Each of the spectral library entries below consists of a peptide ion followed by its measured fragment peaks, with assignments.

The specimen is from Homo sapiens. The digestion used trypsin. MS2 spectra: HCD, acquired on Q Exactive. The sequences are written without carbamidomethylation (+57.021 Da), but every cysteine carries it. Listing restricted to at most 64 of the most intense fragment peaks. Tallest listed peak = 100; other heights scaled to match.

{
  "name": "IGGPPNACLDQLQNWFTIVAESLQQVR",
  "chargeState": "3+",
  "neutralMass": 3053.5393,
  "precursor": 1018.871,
  "ions": [[219.18, 26], [221.14, 100], [223.12, 65], [228.14, 13, "b3"], [243.12, 20], [244.10, 17], [259.16, 28], [261.13, 22], [277.17, 46], [279.15, 34], [295.18, 32], [297.16, 16], [351.21, 21], [391.24, 16], [402.25, 14, "y3"], [505.28, 16], [530.32, 26, "y4"], [561.28, 14], [573.32, 15], [607.33, 14, "b7"], [615.32, 17], [632.34, 14], [643.38, 24, "y5"], [730.43, 39, "y6"], [731.41, 16], [740.37, 14], [832.92, 22], [833.41, 37], [859.47, 54, "y7"], [873.48, 15], [880.46, 14, "b9"], [930.51, 95, "y8"], [960.51, 17], [963.55, 91], [964.54, 100], [1009.52, 34], [1029.58, 93, "y9"], [1073.58, 14], [1076.62, 31], [1077.63, 44], [1078.60, 20], [1123.53, 15, "b11"], [1124.53, 16, "b11+i"], [1142.67, 31, "y10"], [1143.62, 18], [1189.74, 23], [1190.71, 46], [1236.60, 16, "b12"], [1237.61, 17, "b12+i"], [1243.71, 53, "y11"], [1244.69, 27], [1282.18, 14], [1282.70, 14], [1364.67, 14, "b13"], [1365.67, 16, "y23(2+)"], [1375.81, 40], [1376.79, 99], [1377.77, 44], [1390.79, 36, "y12"], [1391.73, 22], [1475.84, 21], [1478.73, 17, "b14"], [1479.71, 24], [1534.76, 27]]
}
Assignment confidence: confident, 99%

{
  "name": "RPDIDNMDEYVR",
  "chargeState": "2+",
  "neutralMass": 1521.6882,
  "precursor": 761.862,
  "ions": [[110.07, 37], [120.08, 45], [129.10, 100], [130.09, 25], [136.08, 35, "immonium Y"], [147.12, 53], [158.09, 16, "y1-17"], [175.12, 73, "y1"], [185.17, 53], [213.16, 23], [215.14, 27], [234.15, 29], [243.14, 19], [244.10, 23], [244.17, 15], [254.16, 14, "b2"], [258.15, 22], [274.19, 57, "y2"], [275.18, 15], [328.19, 16], [357.18, 20], [369.19, 30, "b3"], [387.20, 15], [417.15, 26], [456.26, 16], [459.27, 25], [566.29, 27, "y4"], [574.33, 16], [575.34, 14], [595.29, 17], [597.31, 40, "b5"], [628.29, 16], [630.32, 15], [646.35, 22], [664.35, 14], [705.82, 15], [710.38, 16], [730.39, 19], [731.41, 25], [732.39, 22], [743.37, 28], [744.37, 34], [752.37, 19], [752.89, 45], [753.36, 83], [859.44, 28], [878.47, 26], [926.41, 18, "y7"], [953.49, 32], [954.48, 15], [957.42, 22, "b8"], [979.52, 15], [993.48, 27], [1017.51, 18], [1053.58, 35], [1054.57, 18], [1066.55, 21], [1086.47, 14, "b9"], [1106.55, 15], [1154.51, 20, "y9"], [1164.59, 18], [1279.62, 18], [1309.63, 16], [1310.66, 15]]
}
Assignment confidence: confident, 99%